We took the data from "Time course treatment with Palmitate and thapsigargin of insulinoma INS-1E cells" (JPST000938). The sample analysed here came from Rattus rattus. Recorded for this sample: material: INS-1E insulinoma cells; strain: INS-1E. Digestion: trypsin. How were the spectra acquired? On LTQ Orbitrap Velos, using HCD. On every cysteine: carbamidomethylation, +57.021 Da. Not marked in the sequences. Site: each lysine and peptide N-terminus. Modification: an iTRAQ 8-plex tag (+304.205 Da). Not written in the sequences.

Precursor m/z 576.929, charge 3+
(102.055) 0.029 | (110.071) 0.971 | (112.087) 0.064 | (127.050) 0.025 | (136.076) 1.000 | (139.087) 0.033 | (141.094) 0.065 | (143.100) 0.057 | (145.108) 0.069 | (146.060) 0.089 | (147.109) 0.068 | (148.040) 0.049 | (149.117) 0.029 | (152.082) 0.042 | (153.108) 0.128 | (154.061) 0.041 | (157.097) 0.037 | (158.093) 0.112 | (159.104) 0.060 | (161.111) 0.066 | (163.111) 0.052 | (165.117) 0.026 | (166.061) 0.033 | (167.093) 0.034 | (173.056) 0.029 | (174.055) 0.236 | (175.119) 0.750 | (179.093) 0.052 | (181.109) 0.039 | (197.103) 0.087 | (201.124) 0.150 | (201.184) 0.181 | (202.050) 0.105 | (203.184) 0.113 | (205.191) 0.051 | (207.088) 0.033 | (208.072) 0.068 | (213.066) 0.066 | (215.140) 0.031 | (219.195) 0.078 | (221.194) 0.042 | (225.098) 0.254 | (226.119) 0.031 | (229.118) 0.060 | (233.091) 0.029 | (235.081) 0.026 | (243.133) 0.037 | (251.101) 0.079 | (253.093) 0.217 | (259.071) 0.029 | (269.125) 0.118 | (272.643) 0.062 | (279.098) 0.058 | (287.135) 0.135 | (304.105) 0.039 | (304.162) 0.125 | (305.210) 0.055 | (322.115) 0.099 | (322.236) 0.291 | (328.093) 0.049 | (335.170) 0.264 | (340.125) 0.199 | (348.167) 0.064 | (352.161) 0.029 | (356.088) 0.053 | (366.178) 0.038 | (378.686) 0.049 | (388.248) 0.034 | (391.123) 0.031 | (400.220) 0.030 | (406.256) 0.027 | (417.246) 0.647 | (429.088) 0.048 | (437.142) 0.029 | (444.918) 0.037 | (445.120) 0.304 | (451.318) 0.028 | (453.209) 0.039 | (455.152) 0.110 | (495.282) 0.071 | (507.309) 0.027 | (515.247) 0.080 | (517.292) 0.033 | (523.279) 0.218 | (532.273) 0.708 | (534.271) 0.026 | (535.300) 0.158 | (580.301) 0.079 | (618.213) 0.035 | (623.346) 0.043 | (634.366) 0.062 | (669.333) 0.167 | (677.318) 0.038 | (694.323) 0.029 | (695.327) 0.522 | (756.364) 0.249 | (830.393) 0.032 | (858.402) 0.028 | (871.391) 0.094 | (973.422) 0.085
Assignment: W(diox)GDYDSHDIER
Probability: 90%
Modified residues: dioxidation on W1; Formula: C67[13C]7H105N20[15N]O27; Calculated mass: 1727.7694 Da; Explained intensity: 68%; Bonds covered: 10 of 10; Protein: Pre-mRNA-processing-splicing factor 8 (Prpf8, G3V6H2); Residues: 1668-1678
Peaks accounted for:
immonium Y 136.076
immonium H 110.071
y1 175.119
y4 532.273
y3 417.246
b3 695.327
y5++ 335.170
int SH 225.098
y6 756.364
b1 523.279
int HD 253.093
int DSH 340.125
y5 669.333
int DI-CO 201.124
y2-NH3 287.135
y2 304.162
y1-NH3 158.093
int DSHD 455.152
int DSH-H2O 322.115
y7 871.391
int SH-CO 197.103
b5 973.422
y4-NH3 515.247
int DY-CO 251.101
b2 580.301
immonium R-NH3 112.087
int DI 229.118
int DY 279.098
tag ion 305.210
y6++ 378.686
int SHDI 453.209
int HDI 366.178
b3-H2O 677.318
int IE 243.133
int SH-H2O 207.088
a4 830.393
int IE-CO 215.140
y3-NH3 400.220
int GD 173.056
immonium E 102.055
b4 858.402